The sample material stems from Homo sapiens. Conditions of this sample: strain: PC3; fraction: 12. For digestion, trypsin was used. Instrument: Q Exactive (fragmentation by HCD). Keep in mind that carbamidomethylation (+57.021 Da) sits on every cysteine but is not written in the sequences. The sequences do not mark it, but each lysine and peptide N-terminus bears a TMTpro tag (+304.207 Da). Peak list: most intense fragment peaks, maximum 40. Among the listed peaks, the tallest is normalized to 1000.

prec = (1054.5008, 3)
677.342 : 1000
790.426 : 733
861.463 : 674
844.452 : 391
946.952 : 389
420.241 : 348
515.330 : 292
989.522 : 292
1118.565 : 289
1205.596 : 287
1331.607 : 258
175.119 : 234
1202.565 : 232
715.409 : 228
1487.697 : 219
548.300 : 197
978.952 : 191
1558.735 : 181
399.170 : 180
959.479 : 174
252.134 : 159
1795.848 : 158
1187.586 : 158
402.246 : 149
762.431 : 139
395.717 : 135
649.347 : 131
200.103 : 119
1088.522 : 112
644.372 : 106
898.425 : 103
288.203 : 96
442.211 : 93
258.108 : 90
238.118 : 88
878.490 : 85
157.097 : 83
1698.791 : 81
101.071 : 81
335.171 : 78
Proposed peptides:
* DQELAQESPPGM(ox)AGVENEDEAELNLR 0.98
Calculated mass: 3160.4791 Da
Precursor error: +0.5 ppm
Backbone bonds with an ion: 21 of 25
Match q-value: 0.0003
From protein: Nestin (NES, P48681)
Species: Homo sapiens
Measured neutral mass: 3160.481 Da
Stretches of unproven order: P9-M12, G14-V15
Ions assigned: 101.071 -> immonium Q, 157.097 -> int. GV, 175.119 -> y(1), 200.103 -> int. AQ, 252.134 -> int. PPG, 258.108 -> int. QE, 288.203 -> y(2), 399.170 -> int. PPGM(ox), 402.246 -> y(3), 420.241 -> b(1), 515.330 -> y(4), 548.300 -> b(2), 644.372 -> y(5), 649.347 -> a(3), 677.342 -> b(3), 715.409 -> y(6), 762.431 -> a(4), 790.426 -> b(4), 844.452 -> y(7), 861.463 -> b(5), 946.952 -> y(18)-CH4SO^2, 959.479 -> y(8), 978.952 -> y(18)^2, 989.522 -> b(6), 1088.522 -> y(9), 1118.565 -> b(7), 1187.586 -> b(8)-H2O, 1202.565 -> y(10), 1205.596 -> b(8), 1331.607 -> y(11), 1487.697 -> y(13), 1558.735 -> y(14), 1698.791 -> y(16)-CH4SO, 1795.848 -> y(17)-CH4SO